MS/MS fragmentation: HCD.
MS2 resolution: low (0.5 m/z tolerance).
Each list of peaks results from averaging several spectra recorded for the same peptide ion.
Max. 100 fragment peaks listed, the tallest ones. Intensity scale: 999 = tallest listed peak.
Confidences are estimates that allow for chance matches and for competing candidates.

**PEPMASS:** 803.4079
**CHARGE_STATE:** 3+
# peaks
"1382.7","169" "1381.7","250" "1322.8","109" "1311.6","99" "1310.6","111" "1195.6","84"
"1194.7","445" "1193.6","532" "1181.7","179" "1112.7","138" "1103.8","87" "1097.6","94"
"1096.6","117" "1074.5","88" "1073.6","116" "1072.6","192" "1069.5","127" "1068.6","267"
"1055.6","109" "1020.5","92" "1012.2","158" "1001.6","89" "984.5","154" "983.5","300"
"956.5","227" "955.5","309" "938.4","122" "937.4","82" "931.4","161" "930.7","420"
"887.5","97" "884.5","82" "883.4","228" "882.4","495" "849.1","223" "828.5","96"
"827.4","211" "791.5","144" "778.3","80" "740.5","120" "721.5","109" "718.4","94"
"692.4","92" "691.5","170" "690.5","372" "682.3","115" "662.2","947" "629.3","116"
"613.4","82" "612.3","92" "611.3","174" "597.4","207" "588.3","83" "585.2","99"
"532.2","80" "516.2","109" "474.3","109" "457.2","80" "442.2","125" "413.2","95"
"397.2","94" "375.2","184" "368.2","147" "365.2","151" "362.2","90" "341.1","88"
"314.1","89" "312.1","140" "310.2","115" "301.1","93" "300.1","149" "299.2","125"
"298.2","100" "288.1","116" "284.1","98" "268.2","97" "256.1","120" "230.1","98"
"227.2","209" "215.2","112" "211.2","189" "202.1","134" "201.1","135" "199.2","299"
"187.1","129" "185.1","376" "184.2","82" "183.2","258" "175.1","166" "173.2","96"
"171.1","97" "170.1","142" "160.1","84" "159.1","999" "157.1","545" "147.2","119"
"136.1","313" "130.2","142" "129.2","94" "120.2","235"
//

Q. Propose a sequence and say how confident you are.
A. ALNSYYDTVAELLQSEHVSLR
Conf.: confident

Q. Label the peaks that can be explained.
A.
  136.1 Y immonium
  157.1 a2 or y1-H2O
  175.1 y1
  185.1 b2
  288.1 y2
  299.2 b3
  368.2 b4-H2O
  375.2 y3
  474.3 y4
  611.3 y5
  612.3 y5 isotope
  740.5 y6
  791.5 y14++ or b14++
  827.4 y7
  828.5 y7 isotope
  849.1 y15++
  930.7 y16++
  955.5 y8
  956.5 y8 isotope
  1012.2 y17++
  1055.6 y18++
  1068.6 y9
  1069.5 y9 isotope
  1112.7 y19++
  1181.7 y10
  1310.6 y11
  1311.6 y11 isotope
  1381.7 y12
  1382.7 y12 isotope